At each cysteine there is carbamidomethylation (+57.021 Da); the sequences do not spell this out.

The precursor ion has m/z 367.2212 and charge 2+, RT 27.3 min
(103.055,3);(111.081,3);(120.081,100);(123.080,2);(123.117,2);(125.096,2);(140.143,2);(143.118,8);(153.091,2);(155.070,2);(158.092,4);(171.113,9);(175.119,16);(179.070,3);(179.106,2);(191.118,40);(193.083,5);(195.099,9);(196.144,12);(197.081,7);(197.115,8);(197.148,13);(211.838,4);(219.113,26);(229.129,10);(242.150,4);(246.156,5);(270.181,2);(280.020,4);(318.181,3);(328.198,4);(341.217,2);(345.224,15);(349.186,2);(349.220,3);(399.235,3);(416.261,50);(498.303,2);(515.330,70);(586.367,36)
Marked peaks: 175.119: y1, 246.156: y2, 345.224: y3, 416.261: y4, 515.330: y5, 586.367: y6, 219.113: b2, 318.181: b3, 158.092: y1-NH3, 229.129: y2-NH3, 328.198: y3-NH3, 399.235: y4-NH3, 498.303: y5-NH3, 191.118: a2, 143.118: internal AV-CO, 171.113: internal AV, 242.150: internal AVA, 270.181: internal VAV, 341.217: internal AVAV, 120.081: immonium F
Call: FAVAVAR
ID confidence: 0.99
Calculated mass: 732.4283 Da
Precursor mass error: -0.6 ppm
Intensity explained: 82%
Bonds covered: 6 of 6
Observed mass: 732.428 Da
Specificity: one end was not made by the enzyme
Residues the ladder does not order: none

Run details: A palaeoproteomic workflow was tested on laboratory paint reconstructions (mock-ups with egg or animal glue binders and various pigments, sampled as large and small samples) and then applied to micro-samples from a 15th-century panel painting to identify proteinaceous binders and their species of origin. This run is the large sample from paint mock-up C. Conditions of this sample: material: paint reconstruction (mock-up). The digest was prepared with trypsin. Ion dissociation was performed by HCD.